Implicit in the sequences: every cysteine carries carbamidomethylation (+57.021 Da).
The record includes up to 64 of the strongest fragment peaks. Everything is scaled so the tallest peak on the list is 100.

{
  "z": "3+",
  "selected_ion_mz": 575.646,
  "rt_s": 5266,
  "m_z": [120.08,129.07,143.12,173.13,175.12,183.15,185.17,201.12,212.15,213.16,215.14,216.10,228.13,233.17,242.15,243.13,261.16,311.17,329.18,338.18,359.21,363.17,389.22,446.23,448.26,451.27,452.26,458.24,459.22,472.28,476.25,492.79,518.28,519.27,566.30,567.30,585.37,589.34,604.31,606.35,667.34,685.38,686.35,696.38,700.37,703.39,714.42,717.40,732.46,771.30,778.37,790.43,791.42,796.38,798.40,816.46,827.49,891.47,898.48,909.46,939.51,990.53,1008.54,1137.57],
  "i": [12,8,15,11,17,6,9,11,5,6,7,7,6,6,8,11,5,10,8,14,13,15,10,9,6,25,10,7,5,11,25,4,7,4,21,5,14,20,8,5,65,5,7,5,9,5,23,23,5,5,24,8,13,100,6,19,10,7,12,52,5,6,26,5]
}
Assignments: 175.12 [y1 +R], 338.18 [y2 +Y], 451.27 [y3 +L], 667.34 [y5 +TD], 796.38 [y6 +E], 909.46 [y7 +L], 1008.54 [y8 +V], 201.12 [b2 +IS], 329.18 [b3 +Q], 476.25 [b4 +F], 589.34 [b5 +L], 717.40 [b6 +Q], 816.46 [b7 +V], 778.37 [y6-H2O], 891.47 [y7-H2O], 446.23 [y7-H2O(2+)], 990.53 [y8-H2O], 311.17 [b3-H2O], 458.24 [b4-H2O], 700.37 [b6-NH3], 173.13 [a2], 448.26 [a4], 215.14 [LE-CO internal], 216.10 [SQ internal], 228.13 [QV internal], 242.15 [LQ internal], 243.13 [LE internal], 363.17 [SQF internal], 389.22 [QFL internal], 120.08 [immonium F]
Best hit: ISQFLQVLETDLYR
Assignment confidence: 99%
Close rivals: none in contention
Calculated monoisotopic mass: 1723.9145 Da
Bond coverage: 11 of 13
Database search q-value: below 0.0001
Order not fixed by the main ion series: I1-S2, T10-D11

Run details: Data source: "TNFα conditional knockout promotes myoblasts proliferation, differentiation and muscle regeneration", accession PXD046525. The sample was sourced from Mus musculus. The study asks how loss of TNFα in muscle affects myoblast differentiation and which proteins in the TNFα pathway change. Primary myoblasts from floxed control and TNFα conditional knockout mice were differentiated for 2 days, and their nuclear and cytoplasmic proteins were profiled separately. The proteins had been digested by trypsin. The peptide ions were fragmented by HCD; the mass spectrometer was Orbitrap Exploris 480.